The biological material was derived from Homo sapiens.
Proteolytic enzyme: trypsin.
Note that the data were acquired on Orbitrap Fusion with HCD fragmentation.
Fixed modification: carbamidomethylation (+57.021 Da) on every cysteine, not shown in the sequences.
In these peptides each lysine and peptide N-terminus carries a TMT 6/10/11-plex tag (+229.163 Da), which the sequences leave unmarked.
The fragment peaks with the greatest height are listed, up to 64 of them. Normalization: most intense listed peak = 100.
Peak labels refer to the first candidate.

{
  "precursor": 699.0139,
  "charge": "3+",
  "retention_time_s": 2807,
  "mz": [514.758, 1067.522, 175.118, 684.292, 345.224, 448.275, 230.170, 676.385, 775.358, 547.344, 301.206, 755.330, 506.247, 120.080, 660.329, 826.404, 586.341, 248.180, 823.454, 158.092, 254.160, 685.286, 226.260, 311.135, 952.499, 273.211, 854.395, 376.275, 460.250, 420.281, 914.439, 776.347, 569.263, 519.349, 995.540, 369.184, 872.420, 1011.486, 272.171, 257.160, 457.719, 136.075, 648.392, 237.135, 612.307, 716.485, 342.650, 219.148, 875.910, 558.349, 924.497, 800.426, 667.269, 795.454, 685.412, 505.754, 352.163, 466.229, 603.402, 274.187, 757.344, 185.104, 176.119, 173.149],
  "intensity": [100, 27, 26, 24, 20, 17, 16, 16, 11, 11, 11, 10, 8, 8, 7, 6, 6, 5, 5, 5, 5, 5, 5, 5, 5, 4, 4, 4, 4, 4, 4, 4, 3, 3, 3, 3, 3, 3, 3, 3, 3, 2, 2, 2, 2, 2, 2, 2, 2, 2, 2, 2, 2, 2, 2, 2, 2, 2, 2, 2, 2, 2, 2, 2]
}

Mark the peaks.
y1 (175.118), y2 (274.187), y3 (345.224), y4 (460.250), y6 (660.329), y7 (775.358), y8++ (466.229), y9++ (514.758), b1 (301.206), b2 (448.275), b3 (547.344), b4 (676.385), b5 (823.454), b6 (952.499), b7 (1067.522), b13++ (875.910), y1-NH3 (158.092), y2-NH3 (257.160), y7-H2O (757.344), y8-NH3 (914.439), y8-NH3++ (457.719), y9-NH3 (1011.486), y9-H2O++ (505.754), y9-NH3++ (506.247), a1 (273.211), a2 (420.281), a3 (519.349), a4 (648.392), a5 (795.454), a6 (924.497), int PR (254.160), int DPR (369.184), int PRDAE (569.263), int PRDAED (684.292), imm F (120.080), intact tag (230.170)

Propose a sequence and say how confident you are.
AFVEFEDPRDAEDAVR
Reliability: 99%
Next best: -